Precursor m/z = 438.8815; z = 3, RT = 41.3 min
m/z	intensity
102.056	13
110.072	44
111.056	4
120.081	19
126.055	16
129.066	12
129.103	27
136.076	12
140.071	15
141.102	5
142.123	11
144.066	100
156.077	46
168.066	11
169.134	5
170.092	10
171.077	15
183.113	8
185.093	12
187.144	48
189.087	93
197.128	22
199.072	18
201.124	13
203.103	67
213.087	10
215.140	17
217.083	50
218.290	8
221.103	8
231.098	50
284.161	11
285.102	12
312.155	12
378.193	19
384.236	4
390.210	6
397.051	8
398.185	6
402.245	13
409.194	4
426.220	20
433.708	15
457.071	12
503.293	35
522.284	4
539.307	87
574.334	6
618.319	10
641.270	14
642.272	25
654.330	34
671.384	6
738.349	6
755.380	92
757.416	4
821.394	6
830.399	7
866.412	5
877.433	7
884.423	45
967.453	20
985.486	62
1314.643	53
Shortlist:
1. DTITETDLRNH	almost certain, 99%
PTMs: none | Monoisotopic mass: 1313.6212 Da | Mass error: +1.1 ppm | Intensity explained: 62% | Source protein: Pre-mRNA-splicing factor RBM22 (RBM22, Q9NW64) | Location: 241-251 | Organism: Homo sapiens | Residues the ladder does not order: D1-T2, R9-N10
Fragment ions:
102.056	13	immonium E
110.072	44	immonium H
111.056	4	none
120.081	19	none
126.055	16	none
129.066	12	none
129.103	27	none
136.076	12	none
140.071	15	none
141.102	5	none
142.123	11	none
144.066	100	none
156.077	46	y1
168.066	11	none
169.134	5	none
170.092	10	none
171.077	15	none
183.113	8	none
185.093	12	none
187.144	48	int(TI-CO)
189.087	93	a2
197.128	22	int(TI-H2O)
199.072	18	b2-H2O
201.124	13	none
203.103	67	int(TE-CO)
213.087	10	int(TE-H2O)
215.140	17	int(TI)
217.083	50	b2
218.290	8	none
221.103	8	none
231.098	50	int(TE)
284.161	11	none
285.102	12	none
312.155	12	b3-H2O
378.193	19	y6²⁺
384.236	4	int(LRN)
390.210	6	none
397.051	8	none
398.185	6	none
402.245	13	none
409.194	4	y3-NH3
426.220	20	y3
433.708	15	y7-H2O²⁺
457.071	12	none
503.293	35	none
522.284	4	y4-NH3
539.307	87	y4
574.334	6	none
618.319	10	none
641.270	14	none
642.272	25	none
654.330	34	y5
671.384	6	none
738.349	6	y6-NH3
755.380	92	y6
757.416	4	none
821.394	6	none
830.399	7	none
866.412	5	y7-H2O
877.433	7	none
884.423	45	y7
967.453	20	y8-H2O
985.486	62	y8
1314.643	53	none

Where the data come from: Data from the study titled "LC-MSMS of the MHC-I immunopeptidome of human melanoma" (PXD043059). The sample under study is from Homo sapiens. Experimental condition: extract: MHC class I immunoprecipitated peptides. The experiment did not involve protease digestion of the sample. These spectra were measured on orbitrap.